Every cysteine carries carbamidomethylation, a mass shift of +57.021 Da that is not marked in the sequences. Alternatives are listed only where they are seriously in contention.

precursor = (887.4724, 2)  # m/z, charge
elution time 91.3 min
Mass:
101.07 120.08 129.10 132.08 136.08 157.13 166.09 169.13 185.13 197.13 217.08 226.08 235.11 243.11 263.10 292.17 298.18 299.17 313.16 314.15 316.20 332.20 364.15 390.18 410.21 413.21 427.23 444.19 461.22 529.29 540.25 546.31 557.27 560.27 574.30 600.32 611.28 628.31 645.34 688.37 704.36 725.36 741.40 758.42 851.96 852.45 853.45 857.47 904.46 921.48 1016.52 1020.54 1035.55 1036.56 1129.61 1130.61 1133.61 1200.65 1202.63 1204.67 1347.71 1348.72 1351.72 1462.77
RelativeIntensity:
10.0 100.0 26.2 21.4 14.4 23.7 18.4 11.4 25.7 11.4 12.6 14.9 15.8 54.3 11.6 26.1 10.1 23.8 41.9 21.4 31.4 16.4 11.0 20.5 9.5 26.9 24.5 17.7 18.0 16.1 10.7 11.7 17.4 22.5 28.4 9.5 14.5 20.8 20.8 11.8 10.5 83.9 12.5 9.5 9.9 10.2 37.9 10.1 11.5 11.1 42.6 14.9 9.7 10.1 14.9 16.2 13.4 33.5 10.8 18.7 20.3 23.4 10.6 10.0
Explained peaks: 120.08 [immonium F]; 725.36 [y6]; 243.11 [NQ internal]; 1016.52 [y8]; 313.16 [y2]; 853.45 [y7]; 1200.65 [y10]; 574.30 [b5]; 413.21 [PVTD internal]; 292.17 [YK internal]; 185.13 [b2]; 427.23 [b4]; 299.17 [b3]; 157.13 [a2]; 1348.72 [y11 M+1]; 560.27 [PVTDF internal]; 314.15 [ANQ internal]; 645.34 [b6]; 628.31 [b6-NH3]; 390.18 [NQF internal]; 1347.71 [y11]; 166.09 [y1]; 461.22 [ANQF internal]; 557.27 [b5-NH3]; 332.20 [FAI internal]; 235.11 [DF-CO internal]; 136.08 [immonium Y]; 217.08 [TD internal]; 741.40 [b7-NH3]; 546.31 [a5]; 263.10 [DF internal]; 904.46 [b8-NH3]; 197.13 [PV internal]; 169.13 [PV-CO internal]; 921.48 [b8]; 364.15 [TDF internal]; 298.18 [PVT internal]; 101.07 [immonium Q]; 758.42 [b7]; 410.21 [b4-NH3]
Candidates, best first:
#1 LANQFAIYKPVTDFF | 99%
PTMs: none
Elemental formula: C87H124N18O22
Mass error: +9.3 ppm
Source protein: Leucine-rich PPR motif-containing protein, mitochondrial (LRPPRC, P42704)
Protein positions: 1244-1258
Protein's organism: Homo sapiens
Precursor neutral mass: 1772.930 Da

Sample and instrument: Species sampled: Homo sapiens. Recorded for this sample: extract: whole proteome; method: triplex SILAC (light/medium/heavy), basic reversed-phase fractionation, Q Exactive; silac mix: light lenalidomide 1 uM, medium lenalidomide 10 uM, heavy DMSO; fraction: 03. The technique used to fragment the peptides was HCD.